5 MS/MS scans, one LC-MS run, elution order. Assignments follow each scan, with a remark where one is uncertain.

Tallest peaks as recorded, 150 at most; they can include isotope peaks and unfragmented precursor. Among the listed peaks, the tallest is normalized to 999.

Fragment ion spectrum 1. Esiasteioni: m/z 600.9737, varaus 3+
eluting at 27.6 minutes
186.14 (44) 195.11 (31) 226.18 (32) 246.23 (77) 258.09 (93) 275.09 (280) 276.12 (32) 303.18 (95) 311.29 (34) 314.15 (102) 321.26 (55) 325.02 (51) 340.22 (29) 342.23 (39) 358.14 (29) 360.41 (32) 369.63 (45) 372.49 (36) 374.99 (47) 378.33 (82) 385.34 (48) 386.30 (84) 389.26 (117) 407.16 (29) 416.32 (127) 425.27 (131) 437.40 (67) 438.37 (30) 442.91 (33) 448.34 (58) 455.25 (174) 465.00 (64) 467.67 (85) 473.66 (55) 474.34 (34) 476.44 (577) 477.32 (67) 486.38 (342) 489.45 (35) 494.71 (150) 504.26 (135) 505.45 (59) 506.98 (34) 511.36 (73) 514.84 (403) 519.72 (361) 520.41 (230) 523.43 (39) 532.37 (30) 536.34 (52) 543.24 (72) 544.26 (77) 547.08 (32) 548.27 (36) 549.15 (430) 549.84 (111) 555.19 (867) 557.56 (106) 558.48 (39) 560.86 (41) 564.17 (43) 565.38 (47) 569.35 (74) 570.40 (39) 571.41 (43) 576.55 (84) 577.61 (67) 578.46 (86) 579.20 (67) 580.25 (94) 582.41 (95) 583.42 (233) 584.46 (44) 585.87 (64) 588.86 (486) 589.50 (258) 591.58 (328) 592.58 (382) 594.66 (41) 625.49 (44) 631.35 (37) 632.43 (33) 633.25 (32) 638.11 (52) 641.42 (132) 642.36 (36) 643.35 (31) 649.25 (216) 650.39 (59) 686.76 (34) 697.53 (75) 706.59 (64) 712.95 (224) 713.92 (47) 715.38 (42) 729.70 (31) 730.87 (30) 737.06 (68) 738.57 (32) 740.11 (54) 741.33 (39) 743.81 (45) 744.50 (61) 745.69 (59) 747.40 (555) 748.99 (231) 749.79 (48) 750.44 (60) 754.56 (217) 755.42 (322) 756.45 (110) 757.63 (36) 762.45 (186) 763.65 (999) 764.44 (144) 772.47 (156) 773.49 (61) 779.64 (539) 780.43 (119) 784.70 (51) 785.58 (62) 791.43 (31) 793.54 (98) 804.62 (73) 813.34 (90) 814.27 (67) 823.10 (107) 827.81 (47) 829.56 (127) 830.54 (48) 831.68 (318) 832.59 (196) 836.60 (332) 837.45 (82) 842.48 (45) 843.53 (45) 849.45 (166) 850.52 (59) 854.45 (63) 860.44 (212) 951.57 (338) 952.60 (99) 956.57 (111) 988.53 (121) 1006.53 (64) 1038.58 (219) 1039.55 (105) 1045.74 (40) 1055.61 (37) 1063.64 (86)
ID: HHTC[Carbamidomethyl]LISPVNHDTIR as its M+1 isotope
Confidence: almost certain
Calculated mass: 1798.8897 Da
Fragment assignments: y3 = 389.26, y4 = 504.26, y5 = 641.42, y6 = 755.42, y6++ = 378.33, y7 = 854.45, y8 = 951.57, y8++ = 476.44, y9 = 1038.58, y9++ = 519.72, y10++ = 576.55, y12++ = 712.95, y13++ = 763.65, y14++ = 831.68, y14+++ = 555.19, b2 = 275.09, b6 = 762.45, b7 = 849.45, b7++ = 425.27, b10++ = 580.25, b14++ = 813.34, y13-H2O++ = 754.56, y14-H2O++ = 823.10, b5-H2O = 631.35, b7-H2O++ or y11-H2O+++ = 416.32, b5 or b11++ = 649.25, y4 isotope = 505.45, y5 isotope = 642.36, y6 isotope = 756.45, b7 isotope = 850.52, y8 isotope = 952.60, y9 isotope = 1039.55

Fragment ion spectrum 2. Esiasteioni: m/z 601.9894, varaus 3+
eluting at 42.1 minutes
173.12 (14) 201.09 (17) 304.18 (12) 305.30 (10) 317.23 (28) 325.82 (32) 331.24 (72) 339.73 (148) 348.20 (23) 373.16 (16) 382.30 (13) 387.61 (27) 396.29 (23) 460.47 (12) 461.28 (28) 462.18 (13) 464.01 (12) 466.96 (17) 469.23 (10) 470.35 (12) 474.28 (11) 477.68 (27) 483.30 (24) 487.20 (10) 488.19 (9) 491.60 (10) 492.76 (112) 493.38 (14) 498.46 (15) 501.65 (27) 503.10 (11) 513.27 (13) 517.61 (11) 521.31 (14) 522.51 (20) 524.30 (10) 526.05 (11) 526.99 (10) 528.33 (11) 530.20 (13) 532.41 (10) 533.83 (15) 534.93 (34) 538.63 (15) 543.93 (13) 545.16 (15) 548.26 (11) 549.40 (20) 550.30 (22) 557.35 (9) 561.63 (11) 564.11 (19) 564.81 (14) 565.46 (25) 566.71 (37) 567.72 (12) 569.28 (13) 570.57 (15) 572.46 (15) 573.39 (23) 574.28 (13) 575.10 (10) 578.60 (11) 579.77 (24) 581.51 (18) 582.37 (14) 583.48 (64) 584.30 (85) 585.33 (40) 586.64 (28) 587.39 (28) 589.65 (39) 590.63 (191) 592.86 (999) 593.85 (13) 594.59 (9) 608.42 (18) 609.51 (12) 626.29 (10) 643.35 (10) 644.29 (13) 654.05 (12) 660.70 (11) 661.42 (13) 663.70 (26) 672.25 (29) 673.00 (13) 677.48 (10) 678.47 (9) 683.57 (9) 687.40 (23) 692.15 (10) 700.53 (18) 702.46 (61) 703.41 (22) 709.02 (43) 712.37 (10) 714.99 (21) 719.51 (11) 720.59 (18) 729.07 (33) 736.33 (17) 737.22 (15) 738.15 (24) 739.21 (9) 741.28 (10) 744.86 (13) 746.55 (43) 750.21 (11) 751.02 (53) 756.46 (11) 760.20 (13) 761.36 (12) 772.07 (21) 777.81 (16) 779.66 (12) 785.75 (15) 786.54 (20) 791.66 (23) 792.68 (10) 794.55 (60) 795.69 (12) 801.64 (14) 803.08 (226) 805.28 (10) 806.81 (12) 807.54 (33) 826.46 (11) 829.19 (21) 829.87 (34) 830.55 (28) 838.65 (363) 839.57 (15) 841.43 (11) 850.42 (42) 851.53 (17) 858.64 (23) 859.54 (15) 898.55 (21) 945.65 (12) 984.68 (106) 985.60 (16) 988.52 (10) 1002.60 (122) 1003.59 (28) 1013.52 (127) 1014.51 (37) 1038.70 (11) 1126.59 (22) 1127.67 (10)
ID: KALGNH[Carbamidomethyl]IYNQFINSK
Confidence: more likely than not
Fragment assignments: y3 = 348.20, y4 = 461.28, y7 = 850.42, y8 = 1013.52, y9 = 1126.59, y12++ = 746.55, y13++ = 803.08, y14++ = 838.65, b6++ = 339.73, b7++ = 396.29, b9++ = 534.93, b12++ = 729.07, y7 isotope = 851.53, y8 isotope = 1014.51, y9 isotope = 1127.67

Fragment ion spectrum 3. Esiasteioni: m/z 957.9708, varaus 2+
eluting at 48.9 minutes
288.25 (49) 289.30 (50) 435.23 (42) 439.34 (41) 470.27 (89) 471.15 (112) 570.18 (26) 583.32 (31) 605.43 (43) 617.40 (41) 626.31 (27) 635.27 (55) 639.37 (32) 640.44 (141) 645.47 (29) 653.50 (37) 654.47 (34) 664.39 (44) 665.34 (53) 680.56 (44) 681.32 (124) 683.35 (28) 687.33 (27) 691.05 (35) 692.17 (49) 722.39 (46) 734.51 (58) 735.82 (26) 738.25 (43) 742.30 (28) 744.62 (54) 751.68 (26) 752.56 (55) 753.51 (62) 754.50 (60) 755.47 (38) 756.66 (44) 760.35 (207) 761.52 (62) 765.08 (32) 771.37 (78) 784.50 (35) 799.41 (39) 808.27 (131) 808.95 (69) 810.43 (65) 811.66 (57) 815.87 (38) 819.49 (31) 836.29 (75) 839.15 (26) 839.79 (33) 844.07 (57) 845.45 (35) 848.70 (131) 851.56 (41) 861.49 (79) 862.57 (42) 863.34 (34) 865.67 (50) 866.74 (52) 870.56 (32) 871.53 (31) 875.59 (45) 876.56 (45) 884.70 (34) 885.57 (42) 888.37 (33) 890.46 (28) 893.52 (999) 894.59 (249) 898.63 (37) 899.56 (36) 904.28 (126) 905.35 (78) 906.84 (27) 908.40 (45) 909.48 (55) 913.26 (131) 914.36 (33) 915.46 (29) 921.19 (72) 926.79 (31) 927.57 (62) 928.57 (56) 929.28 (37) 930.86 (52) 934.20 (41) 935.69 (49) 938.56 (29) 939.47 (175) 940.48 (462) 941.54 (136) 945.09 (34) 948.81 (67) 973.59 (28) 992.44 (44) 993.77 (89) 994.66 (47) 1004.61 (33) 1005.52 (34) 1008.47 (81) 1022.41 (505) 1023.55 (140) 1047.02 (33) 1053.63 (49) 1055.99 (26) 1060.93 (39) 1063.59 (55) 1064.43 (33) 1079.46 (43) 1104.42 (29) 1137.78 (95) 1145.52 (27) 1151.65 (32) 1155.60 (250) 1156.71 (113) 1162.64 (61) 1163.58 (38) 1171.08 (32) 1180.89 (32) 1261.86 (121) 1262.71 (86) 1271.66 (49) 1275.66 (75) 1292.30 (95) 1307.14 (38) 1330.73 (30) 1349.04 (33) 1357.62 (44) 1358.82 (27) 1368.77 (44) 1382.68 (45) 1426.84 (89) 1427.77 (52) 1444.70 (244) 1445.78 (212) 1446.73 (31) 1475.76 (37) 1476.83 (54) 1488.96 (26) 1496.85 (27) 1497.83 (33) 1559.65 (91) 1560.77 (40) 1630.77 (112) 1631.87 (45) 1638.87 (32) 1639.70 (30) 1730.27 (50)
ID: K[Carbamidomethyl]VADSSDFDGPVGIGHTR
Confidence: more likely than not
Next best: [Carbamidomethyl]-KVADSSDFDGPVGIGHTR (less likely)
Fragment assignments for the leading candidate: y4 = 470.27, y5 = 583.32, y6 = 640.44, y9 = 893.52, y10 = 1008.47, y11 = 1155.60, y13 = 1357.62, y14 = 1444.70, y15 = 1559.65, y16 = 1630.77, b4 = 471.15, b7 = 760.35, b9 = 1022.41, b10 = 1079.46, b12 = 1275.66, y7-NH3 = 722.39, y8-NH3 = 819.49, y9-H2O = 875.59, b7-H2O = 742.30, b8-NH3 = 890.46, b9-NH3 = 1005.52, a6 = 617.40, b7 isotope = 761.52, y9 isotope = 894.59, b9 isotope = 1023.55, y11 isotope = 1156.71, y13 isotope = 1358.82, y15 isotope = 1560.77, y16 isotope = 1631.87

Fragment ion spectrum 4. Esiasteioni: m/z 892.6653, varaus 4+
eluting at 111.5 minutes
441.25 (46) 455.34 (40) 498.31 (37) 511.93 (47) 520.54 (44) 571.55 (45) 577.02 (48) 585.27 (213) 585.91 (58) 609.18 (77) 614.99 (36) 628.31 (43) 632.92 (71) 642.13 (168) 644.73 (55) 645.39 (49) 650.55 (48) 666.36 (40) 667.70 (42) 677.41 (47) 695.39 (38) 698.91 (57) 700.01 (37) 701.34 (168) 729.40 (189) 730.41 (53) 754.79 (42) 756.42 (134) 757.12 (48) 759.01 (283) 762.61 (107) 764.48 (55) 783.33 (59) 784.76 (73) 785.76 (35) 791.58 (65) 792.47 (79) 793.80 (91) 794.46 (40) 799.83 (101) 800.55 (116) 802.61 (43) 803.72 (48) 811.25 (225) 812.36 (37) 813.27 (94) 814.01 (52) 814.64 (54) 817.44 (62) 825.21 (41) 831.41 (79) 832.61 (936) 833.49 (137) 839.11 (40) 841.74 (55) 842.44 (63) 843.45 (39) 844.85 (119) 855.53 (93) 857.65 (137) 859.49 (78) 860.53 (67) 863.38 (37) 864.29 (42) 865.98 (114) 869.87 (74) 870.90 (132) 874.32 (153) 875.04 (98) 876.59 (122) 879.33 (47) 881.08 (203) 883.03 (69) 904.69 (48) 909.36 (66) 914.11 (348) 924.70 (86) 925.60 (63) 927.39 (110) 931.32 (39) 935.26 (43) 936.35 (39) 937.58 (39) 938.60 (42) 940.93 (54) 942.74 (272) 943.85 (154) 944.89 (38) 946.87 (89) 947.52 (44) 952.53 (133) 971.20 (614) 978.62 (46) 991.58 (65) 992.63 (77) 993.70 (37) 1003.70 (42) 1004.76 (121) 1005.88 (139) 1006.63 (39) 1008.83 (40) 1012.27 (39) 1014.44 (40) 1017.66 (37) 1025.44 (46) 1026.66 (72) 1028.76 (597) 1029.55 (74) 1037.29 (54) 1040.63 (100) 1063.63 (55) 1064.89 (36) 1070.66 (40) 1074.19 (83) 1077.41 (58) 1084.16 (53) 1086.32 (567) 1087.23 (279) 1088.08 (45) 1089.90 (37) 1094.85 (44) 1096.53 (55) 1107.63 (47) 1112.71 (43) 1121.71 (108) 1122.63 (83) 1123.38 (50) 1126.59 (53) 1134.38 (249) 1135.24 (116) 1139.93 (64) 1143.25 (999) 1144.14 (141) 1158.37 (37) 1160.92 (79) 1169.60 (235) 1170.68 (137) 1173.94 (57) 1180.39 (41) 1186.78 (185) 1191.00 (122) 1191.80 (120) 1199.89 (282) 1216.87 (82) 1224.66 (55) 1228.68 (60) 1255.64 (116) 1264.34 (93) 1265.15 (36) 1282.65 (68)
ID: LDEK[Carboxymethyl]GEPTLELNDDGGYFDLAPTDLGENC[Carbamidomethyl]RR
Confidence: more likely than not
Fragment assignments: y13++ = 759.01, y14++ = 832.61, y15++ = 914.11, y16++ = 942.74, y17++ = 971.20, y18++ = 1028.76, y19++ = 1086.32, y20++ = 1143.25, y20+++ = 762.61, y21++ = 1199.89, y22++ = 1264.34, y23+++ = 881.08

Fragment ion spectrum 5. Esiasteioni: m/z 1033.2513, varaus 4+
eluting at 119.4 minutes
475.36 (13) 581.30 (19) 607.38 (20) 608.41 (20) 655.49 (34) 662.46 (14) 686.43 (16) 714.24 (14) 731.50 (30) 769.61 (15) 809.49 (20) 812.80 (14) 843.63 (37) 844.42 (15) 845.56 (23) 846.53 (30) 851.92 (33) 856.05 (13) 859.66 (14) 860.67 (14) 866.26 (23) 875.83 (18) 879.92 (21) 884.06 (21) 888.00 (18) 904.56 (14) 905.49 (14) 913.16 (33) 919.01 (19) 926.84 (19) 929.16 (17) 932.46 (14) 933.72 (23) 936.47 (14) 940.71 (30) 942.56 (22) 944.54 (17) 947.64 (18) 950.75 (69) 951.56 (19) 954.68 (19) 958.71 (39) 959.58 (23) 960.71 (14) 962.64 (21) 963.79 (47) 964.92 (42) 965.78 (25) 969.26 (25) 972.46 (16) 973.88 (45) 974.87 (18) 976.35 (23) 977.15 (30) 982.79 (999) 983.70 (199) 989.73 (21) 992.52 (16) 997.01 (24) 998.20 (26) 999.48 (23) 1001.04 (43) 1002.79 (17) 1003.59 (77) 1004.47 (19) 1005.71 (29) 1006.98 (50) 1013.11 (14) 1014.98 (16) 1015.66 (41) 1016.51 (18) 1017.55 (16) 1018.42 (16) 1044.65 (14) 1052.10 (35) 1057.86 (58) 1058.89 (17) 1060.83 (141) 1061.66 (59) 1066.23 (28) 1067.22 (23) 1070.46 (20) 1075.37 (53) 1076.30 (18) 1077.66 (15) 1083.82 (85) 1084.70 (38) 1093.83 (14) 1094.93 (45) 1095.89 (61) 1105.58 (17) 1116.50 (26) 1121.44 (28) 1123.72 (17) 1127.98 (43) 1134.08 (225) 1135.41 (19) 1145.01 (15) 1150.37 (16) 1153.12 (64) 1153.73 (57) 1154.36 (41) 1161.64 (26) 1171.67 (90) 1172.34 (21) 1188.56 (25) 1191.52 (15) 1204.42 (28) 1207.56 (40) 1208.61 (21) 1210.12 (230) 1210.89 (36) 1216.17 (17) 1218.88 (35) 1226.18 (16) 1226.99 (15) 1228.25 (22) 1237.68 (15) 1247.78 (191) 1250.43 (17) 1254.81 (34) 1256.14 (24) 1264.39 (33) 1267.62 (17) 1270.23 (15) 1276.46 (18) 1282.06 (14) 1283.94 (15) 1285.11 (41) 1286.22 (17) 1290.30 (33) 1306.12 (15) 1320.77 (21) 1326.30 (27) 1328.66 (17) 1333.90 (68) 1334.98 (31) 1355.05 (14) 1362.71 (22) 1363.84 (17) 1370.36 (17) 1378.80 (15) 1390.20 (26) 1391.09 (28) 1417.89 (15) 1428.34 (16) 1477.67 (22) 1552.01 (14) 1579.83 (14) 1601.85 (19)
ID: FNQLDIDLYDDKVNMGQGVPFQNDSSELLINM[Oxidation]PSKK as its M+1 isotope
Confidence: less likely
Next best: FNQLDIDLYDDKVN[Deamidated]MGQGVPFQNDSSELLINM[Oxidation]PSKK (less likely); FNQLDIDLYDDKVNMGQGVPFQN[Deamidated]DSSELLINM[Oxidation]PSKK (less likely); FNQLDIDLYDDKVNMGQ[Deamidated]GVPFQNDSSELLINM[Oxidation]PSKK (less likely)
Fragment assignments for the leading candidate: y10 = 1188.56, y12 = 1362.71, y13 = 1477.67, y17++ = 982.79, y19++ = 1060.83, y21++ = 1153.12, b6 = 731.50, b7 = 846.53, b19++ = 1083.82, y10-NH3 or y31+++ = 1171.67, y12 isotope = 1363.84

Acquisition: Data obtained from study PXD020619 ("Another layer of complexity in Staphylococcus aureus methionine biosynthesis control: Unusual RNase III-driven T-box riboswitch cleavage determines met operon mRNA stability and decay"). The sample comes from Staphylococcus aureus subsp. aureus str. Newman. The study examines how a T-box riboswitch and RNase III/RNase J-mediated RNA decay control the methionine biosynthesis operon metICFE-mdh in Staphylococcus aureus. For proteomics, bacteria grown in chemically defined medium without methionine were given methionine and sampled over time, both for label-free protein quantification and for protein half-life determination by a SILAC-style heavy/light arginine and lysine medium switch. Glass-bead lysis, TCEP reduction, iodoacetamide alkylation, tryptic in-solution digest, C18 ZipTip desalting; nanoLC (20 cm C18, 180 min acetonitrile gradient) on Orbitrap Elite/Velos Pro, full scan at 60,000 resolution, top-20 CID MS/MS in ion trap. Sample conditions: strain: Newman; material: cells; medium: chemically defined medium without methionine; treatment: methionine addition after methionine deprivation; dose: 10 mM methionine; time: 240 min after methionine addition; method: Orbitrap Elite, label-free. Digestion was done with trypsin. How were the ions fragmented? By CID. Fragment tolerance: 0.5 m/z.